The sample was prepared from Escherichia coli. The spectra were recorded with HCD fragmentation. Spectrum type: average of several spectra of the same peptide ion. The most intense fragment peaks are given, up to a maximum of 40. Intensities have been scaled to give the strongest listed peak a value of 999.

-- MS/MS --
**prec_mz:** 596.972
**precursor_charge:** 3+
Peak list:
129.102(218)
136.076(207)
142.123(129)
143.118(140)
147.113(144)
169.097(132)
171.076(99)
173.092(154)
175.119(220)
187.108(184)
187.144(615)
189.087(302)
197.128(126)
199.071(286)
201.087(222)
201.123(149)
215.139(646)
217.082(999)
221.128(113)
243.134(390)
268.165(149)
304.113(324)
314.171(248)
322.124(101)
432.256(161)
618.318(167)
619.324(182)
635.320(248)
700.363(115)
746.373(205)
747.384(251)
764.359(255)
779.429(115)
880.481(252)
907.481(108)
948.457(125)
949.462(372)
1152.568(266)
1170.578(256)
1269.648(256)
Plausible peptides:
- ITSFSHPEIGTVVVSES, probability 0.90
PTMs: none | Share of listed intensity explained: 57% | Protein match: Protein rof (rof, P0AFW8) | Protein positions: 68-84 | Species: Escherichia coli
Peak identities: 322.124 y3 | 619.324 y6 | 215.139 b2 | 1170.578 b11 | 1269.648 b12 | 635.320 b12++ | 217.082 y2-H2O | 304.113 y3-H2O | 618.318 y12-H2O++ | 197.128 b2-H2O | 1152.568 b11-H2O | 187.144 a2 | 169.097 int VS-H2O | 171.076 int TS-H2O | 187.108 int VS | 189.087 int TS | 201.123 int TV | 243.134 int EI